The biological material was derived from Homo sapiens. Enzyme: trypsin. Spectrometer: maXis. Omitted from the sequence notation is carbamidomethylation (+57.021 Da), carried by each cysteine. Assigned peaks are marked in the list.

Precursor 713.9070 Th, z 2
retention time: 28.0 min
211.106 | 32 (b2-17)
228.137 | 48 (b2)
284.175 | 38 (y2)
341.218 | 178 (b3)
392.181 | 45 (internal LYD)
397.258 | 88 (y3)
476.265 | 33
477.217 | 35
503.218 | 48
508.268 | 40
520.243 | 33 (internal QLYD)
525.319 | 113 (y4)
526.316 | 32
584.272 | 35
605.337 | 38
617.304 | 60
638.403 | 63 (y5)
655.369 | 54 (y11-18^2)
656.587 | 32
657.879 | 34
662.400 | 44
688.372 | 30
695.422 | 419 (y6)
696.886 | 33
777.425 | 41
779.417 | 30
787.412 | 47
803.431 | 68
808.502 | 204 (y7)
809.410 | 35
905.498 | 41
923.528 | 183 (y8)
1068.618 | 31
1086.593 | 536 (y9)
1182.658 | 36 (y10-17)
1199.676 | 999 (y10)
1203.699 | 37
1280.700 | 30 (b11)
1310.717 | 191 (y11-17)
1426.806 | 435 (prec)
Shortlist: {"VQLYDLGLQIHK": 0.99}
Modified residues: none; Monoisotopic mass: 1425.7980 Da; Matched intensity: 82%; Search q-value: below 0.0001; Protein: Lipopolysaccharide-binding protein (LBP, P18428); Position in protein: 456-467; Taxon: Homo sapiens